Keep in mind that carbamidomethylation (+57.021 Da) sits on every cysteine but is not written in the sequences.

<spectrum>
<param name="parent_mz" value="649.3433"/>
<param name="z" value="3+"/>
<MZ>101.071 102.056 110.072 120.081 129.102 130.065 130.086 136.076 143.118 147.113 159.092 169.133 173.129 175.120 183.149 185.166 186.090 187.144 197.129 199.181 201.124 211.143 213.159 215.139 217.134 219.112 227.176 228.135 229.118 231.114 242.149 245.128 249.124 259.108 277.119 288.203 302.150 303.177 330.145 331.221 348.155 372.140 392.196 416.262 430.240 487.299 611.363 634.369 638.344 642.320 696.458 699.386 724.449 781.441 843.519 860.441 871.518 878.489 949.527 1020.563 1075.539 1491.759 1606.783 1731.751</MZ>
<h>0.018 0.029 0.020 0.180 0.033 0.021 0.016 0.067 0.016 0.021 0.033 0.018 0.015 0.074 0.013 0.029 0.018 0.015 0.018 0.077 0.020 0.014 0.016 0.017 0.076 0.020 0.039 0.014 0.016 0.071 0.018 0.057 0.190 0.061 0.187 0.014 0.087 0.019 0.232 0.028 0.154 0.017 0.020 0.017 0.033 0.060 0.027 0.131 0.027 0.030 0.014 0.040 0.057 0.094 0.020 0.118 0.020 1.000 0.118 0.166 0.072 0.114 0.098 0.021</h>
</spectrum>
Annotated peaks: 175.120 y(1) +R | 331.221 y(2) +R | 638.344 y(11)++ | 1491.759 y(13) +SE | 1606.783 y(14) +D | 860.441 y(15)++ +L | 227.176 b(2) +LL | 199.181 a(2) | 102.056 immonium E | 120.081 immonium F
Top hit: LLLDSEGLGLNVFEDRR
Confidence: fairly confident
Monoisotopic mass: 1945.0269 Da; Mass error: -9.7 ppm; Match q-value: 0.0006; Source protein: Prohibitin (SMACR_04588, A0A8S9A2J0); Precursor neutral mass: 1945.008 Da; Order taken from the database: S5-E6, G7-D15

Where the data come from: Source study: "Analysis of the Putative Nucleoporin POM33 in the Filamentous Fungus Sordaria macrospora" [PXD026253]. Sample: Sordaria macrospora. Conditions of this sample: material: mycelium; medium: biomalt maize medium (BMM), liquid; time: 3 days growth; extract: anti-TagRFP-T pulldown, in-gel tryptic digest. Digested with trypsin. Instrument for these spectra: Q Exactive HF. The peak lists were processed by MaxQuant, which moves fragments of known charge to their 1+ m/z.